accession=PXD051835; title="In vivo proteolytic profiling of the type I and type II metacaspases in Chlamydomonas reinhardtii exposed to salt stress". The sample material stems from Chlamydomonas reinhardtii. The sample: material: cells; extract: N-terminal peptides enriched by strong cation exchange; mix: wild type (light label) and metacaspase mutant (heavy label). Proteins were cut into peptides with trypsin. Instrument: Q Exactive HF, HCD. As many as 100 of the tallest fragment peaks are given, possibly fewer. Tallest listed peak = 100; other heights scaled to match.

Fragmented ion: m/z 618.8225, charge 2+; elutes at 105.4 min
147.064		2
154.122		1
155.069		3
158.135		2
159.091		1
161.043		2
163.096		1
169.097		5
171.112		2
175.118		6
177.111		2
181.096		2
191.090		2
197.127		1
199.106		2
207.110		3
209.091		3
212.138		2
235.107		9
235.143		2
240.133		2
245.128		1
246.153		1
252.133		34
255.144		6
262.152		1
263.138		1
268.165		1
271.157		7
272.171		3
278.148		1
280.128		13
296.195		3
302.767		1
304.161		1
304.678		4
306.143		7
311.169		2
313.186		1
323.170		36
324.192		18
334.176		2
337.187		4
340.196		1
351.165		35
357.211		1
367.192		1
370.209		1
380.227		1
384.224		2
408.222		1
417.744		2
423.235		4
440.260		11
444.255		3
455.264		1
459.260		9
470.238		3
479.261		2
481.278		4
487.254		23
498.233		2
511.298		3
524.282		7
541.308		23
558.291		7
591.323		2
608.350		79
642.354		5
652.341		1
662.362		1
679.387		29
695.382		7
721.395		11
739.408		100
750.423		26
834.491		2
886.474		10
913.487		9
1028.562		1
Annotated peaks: y1 +R (175.12); y2 +A (246.15); y4 +PT (444.26); y5 +P (541.31); y6 +T (642.35); y7 +P (739.41); y7²⁺ (370.21); y8 +F (886.47); y9²⁺ +A (479.26); b2 +(pyro)-QP (209.09); b3 +A (280.13); b4 +A (351.17); b5 +F (498.23); y5-NH3 (524.28); y7-H2O (721.40); a2 (181.10); a3 (252.13); a4 (323.17); a5 (470.24); PA internal (169.10); PT-CO internal (171.11); PT internal (199.11); PAA internal (240.13); FP internal (245.13)
Hits:
* (pyro)-QPAAFPTPPTAR | 99%
Elemental formula: C57H85N15O16
Monoisotopic mass: 1235.6299 Da
Explained intensity: 49%
Bonds covered: 9 of 11
Protein's organism: Chlamydomonas reinhardtii
Observed mass: 1235.630 Da
Residues whose order the peaks leave open: Q1-P2, P9-T10